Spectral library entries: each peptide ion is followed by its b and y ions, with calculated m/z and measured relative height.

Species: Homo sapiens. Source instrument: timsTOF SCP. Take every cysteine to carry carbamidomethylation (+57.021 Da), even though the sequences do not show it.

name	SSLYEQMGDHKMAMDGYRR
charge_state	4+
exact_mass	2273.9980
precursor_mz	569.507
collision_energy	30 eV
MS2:
784.350  100 <y(13)++>
333.670  65 <y(5)++>
276.156  63 <y(4)++>
551.305  55 <y(4)>
288.155  54 <b(3)>
331.220  54 <y(2)>
564.276  54 <y(9)++>
434.708  52 <y(7)++>
632.806  52 <y(10)++>
912.901  51 <y(15)++>
666.332  49 <y(5)>
500.229  48 <y(8)++>
718.830  47 <y(12)++>
848.379  40 <y(14)++>
999.450  38 <y(8)>
580.261  35 <b(5)>
994.432  27 <y(16)++>
399.190  26 <y(6)++>
690.319  24 <y(11)++>
839.360  18 <b(7)>

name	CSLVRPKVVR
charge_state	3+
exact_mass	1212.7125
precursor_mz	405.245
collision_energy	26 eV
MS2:
527.348  100 <y(9)++>
470.773  66 <b(8)++>
427.290  56 <y(7)++>
598.404  52 <y(5)>
299.705  51 <y(5)++>
483.832  51 <y(8)++>
274.187  50 <y(2)>
357.192  36 <b(6)++>
713.376  34 <b(6)>
501.351  31 <y(4)>
377.756  23 <y(6)++>
373.256  6 <y(3)>

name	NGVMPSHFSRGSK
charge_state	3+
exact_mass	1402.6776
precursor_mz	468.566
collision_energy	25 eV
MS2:
501.759  100 <y(9)++>
567.280  65 <y(10)++>
645.325  51 <y(12)++>
534.299  48 <y(5)>
453.233  47 <y(8)++>
586.265  41 <b(6)>
409.717  37 <y(7)++>
1002.512  25 <y(9)>
681.368  23 <y(6)>
905.459  21 <y(8)>
818.427  15 <y(7)>
341.188  6 <y(6)++>

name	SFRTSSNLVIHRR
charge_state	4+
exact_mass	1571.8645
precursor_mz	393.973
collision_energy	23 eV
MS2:
291.185  100 <y(4)++>
340.719  72 <y(5)++>
666.321  72 <b(6)>
454.283  68 <y(7)++>
391.209  67 <b(3)>
992.516  50 <b(9)>
492.257  47 <b(4)>
780.363  47 <b(7)>

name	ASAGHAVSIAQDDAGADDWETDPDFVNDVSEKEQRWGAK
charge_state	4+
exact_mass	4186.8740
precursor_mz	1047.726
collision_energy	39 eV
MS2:
594.299  100 <b(7)>
1092.459  58 <b(22)++>
769.348  57 <b(17)++>
647.805  55 <b(14)++>
1111.030  54 <y(19)++>
919.901  49 <b(19)++>
497.259  47 <b(11)++>
676.315  42 <b(15)++>
826.861  39 <b(18)++>
1108.538  37 <b(12)>
424.194  36 <b(5)>
612.286  36 <b(13)++>
993.511  36 <b(11)>
745.410  33 <y(6)>
461.251  32 <y(4)>
566.299  32 <y(9)++>
711.834  31 <b(16)++>
681.331  27 <b(8)>
1060.506  27 <y(18)++>
896.952  27 <y(15)++>
984.422  19 <b(20)++>
1002.992  18 <y(17)++>
865.453  17 <b(10)>
874.453  15 <y(7)>
1326.104  14 <y(22)++>
794.416  13 <b(9)>

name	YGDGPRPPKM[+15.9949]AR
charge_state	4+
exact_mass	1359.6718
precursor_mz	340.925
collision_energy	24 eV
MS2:
521.286  100 <y(4)>
618.339  93 <y(5)>
246.156  84 <y(2)>
393.191  74 <y(3)>
484.777  55 <y(8)++>
513.287  41 <y(9)++>

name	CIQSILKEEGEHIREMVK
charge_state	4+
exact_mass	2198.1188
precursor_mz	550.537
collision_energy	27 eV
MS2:
551.284  100 <b(9)++>
549.790  99 <y(9)++>
422.241  86 <b(7)++>
742.880  69 <y(12)++>
799.422  62 <y(13)++>
489.213  57 <b(4)>
899.480  56 <y(15)++>
678.832  50 <y(11)++>
614.311  44 <y(10)++>
1227.615  40 <y(10)>
602.297  37 <b(5)>
963.509  35 <y(16)++>
402.181  31 <b(3)>
662.365  27 <y(5)>
775.449  20 <y(6)>
506.264  18 <y(4)>

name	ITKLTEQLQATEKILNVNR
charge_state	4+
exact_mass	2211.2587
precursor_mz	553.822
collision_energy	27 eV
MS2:
579.336  100 <y(10)++>
615.357  100 <y(5)>
493.293  86 <y(8)++>
502.273  73 <y(4)>
407.737  72 <b(7)++>
289.162  67 <y(2)>
388.230  64 <y(3)>
643.365  61 <y(11)++>
814.467  56 <b(7)>
686.408  54 <b(6)>
927.551  54 <b(8)>
543.817  37 <y(9)++>
728.441  34 <y(6)>
557.366  13 <b(5)>

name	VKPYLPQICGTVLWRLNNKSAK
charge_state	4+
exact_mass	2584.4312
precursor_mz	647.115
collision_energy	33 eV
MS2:
558.817  100 <y(9)++>
993.041  89 <y(17)++>
615.359  86 <y(10)++>
664.893  83 <y(11)++>
465.778  78 <y(8)++>
743.928  76 <y(13)++>
218.150  71 <y(2)>
433.277  70 <y(4)>
880.485  68 <y(15)++>
488.287  66 <b(4)>
823.943  66 <y(14)++>
305.182  65 <y(3)>
413.745  60 <b(7)++>
601.371  53 <b(5)>
1229.711  53 <y(10)>
715.417  50 <y(12)++>
735.413  50 <b(13)++>
470.287  44 <b(8)++>
944.515  44 <y(16)++>
826.482  43 <b(7)>
547.320  42 <y(5)>
698.424  39 <b(6)>
939.566  19 <b(8)>
930.548  10 <y(8)>
774.447  9 <y(7)>
1116.627  9 <y(9)>

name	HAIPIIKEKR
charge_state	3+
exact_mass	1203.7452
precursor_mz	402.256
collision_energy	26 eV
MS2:
560.352  100 <y(4)>
432.257  62 <y(3)>
280.679  47 <y(4)++>
673.436  41 <y(5)>
393.763  40 <y(6)++>
442.290  34 <y(7)++>
322.187  29 <b(3)>
419.240  29 <b(4)>
532.324  29 <b(5)>
786.520  26 <y(6)>
303.214  23 <y(2)>
883.572  18 <y(7)>

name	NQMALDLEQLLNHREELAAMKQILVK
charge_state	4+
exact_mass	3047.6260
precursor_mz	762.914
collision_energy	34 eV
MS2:
243.109  100 <b(2)>
364.755  98 <y(6)++>
374.149  91 <b(3)>
673.297  65 <b(6)>
445.186  57 <b(4)>
786.381  57 <b(7)>
246.181  56 <y(2)>
472.349  48 <y(4)>
764.948  48 <y(13)++>
728.503  43 <y(6)>
600.408  41 <y(5)>
833.477  39 <y(14)++>
686.897  23 <y(12)++>
1095.552  11 <b(19)++>
359.265  10 <y(3)>
1024.515  10 <b(17)++>